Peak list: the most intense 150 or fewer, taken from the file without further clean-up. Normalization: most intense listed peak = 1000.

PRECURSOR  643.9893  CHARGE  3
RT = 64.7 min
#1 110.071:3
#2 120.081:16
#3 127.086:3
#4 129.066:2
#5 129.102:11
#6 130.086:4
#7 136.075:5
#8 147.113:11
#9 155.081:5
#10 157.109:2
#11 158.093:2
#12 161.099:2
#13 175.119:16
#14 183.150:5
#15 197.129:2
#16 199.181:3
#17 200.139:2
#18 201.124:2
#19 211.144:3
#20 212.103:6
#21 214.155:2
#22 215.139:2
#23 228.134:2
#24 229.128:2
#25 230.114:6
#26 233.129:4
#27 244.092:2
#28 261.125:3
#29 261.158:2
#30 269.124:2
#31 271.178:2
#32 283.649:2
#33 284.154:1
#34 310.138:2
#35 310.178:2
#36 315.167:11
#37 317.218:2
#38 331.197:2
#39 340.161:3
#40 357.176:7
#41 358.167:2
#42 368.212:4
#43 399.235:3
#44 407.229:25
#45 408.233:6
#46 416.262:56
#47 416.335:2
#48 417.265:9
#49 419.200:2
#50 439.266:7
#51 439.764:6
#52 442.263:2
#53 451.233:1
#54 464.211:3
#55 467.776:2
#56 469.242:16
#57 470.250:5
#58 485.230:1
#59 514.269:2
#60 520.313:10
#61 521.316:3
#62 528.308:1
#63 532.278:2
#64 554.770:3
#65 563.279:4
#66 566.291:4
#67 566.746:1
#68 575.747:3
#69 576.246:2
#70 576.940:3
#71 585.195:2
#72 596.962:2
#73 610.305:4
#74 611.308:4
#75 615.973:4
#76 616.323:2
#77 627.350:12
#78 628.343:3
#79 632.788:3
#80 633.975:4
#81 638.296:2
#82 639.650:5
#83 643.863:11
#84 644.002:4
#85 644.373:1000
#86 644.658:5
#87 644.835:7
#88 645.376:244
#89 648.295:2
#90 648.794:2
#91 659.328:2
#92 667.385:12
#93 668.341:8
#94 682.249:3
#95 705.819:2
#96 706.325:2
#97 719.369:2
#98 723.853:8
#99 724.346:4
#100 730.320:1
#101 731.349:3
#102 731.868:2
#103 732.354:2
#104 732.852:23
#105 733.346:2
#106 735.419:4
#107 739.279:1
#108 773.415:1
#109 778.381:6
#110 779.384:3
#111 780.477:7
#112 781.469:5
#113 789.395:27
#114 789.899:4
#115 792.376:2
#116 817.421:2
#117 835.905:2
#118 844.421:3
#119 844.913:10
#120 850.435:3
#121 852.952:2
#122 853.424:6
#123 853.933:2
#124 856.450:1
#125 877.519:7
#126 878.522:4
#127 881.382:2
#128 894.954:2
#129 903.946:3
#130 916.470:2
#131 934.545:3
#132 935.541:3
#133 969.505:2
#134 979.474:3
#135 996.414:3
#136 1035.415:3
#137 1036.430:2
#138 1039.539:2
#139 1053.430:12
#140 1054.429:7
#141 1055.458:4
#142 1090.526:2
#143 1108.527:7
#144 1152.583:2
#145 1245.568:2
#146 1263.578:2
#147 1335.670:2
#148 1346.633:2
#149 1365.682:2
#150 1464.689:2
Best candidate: KGEPGPPDCDGPLFLPYK (very strong)
PTMs: none
Molecular formula: C89H132N20O26S
Precursor error: +6.1 ppm
Matched intensity: 13%
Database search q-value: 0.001
Fragment annotation:
immonium F 120.081
y1-H2O 129.102
y1-NH3 130.086
immonium Y 136.075
y1 147.113
b6^2+ 283.649
int. PPD 310.138
y2 310.178
b3 315.167
y3 407.229
y3 iso1 408.233
y7^2+ 439.266
y7^2+ iso1 439.764
b5-H2O 451.233
y8^2+ 467.776
b5 469.242
b5 iso1 470.250
y4 520.313
y4 iso1 521.316
b6 566.291
b12-H2O^2+ 566.746
b12^2+ 575.747
b12^2+ iso1 576.246
int. PPDCDG 585.195
y5 667.385
b14^2+ 705.819
b14^2+ iso1 706.325
y13^2+ 731.349
b8 778.381
b8 iso1 779.384
y6 780.477
y7 877.519
y7 iso1 878.522
b9 881.382
y8 934.545
y8 iso1 935.541
b10 996.414
b11-H2O 1035.415
b11 1053.430
b11 iso1 1054.429
y10 1152.583
b13-H2O 1245.568
b13 1263.578
y12-H2O 1346.633

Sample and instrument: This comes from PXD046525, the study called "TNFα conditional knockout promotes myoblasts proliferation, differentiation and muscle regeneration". The sample was obtained from Mus musculus. Sample conditions: material: primary myoblasts; genotype: floxed control (Tnf flox); time: 2 days differentiation; extract: nuclear protein fraction. Proteolysis was carried out with trypsin. Instrument: Orbitrap Exploris 480 (fragmentation by HCD).